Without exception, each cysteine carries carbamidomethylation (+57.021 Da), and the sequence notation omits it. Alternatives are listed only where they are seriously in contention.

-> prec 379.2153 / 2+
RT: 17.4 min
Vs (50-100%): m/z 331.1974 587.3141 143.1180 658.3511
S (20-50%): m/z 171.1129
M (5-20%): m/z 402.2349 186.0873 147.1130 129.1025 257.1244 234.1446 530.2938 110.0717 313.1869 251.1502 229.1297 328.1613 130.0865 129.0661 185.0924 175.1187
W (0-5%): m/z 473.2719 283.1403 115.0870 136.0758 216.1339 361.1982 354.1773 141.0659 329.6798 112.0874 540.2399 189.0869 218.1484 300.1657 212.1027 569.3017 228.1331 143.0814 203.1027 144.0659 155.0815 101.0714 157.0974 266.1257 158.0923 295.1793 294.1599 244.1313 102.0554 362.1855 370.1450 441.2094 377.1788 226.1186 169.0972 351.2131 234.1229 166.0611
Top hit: VAGGAAPSK
Confidence in the match: 99%
Alternatives: -
PTMs: none; Theoretical neutral mass: 756.4130 Da; Precursor error: +4.0 ppm; Share of listed intensity explained: 85%; Bonds covered: 8 of 8; Source protein: Nucleolar and coiled-body phosphoprotein 1 (NOLC1, Q14978); Protein positions: 497-505; Protein's organism: Homo sapiens; Precursor neutral mass: 756.416 Da
Fragment annotation:
mz,ion
147.1130,y1 +K
234.1446,y2 +S
331.1974,y3 +P
402.2349,y4 +A
473.2719,y5 +A
530.2938,y6 +G
587.3141,y7 +G
294.1599,y7++
658.3511,y8 +A
329.6798,y8++
171.1129,b2 +VA
228.1331,b3 +G
129.1025,y1-H2O
130.0865,y1-NH3
216.1339,y2-H2O
313.1869,y3-H2O
569.3017,y7-H2O
143.1180,a2
101.0714,internal-AG-CO
115.0870,internal-AA-CO
129.0661,internal-AG
143.0814,internal-AA
157.0974,internal-PS-CO
169.0972,internal-AP
185.0924,internal-PS
186.0873,internal-AGG
257.1244,internal-AGGA

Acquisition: The sample derives from Homo sapiens. Recorded for this sample: material: cell line; strain: TOV112DR. Digested with trypsin. Acquired with HCD fragmentation.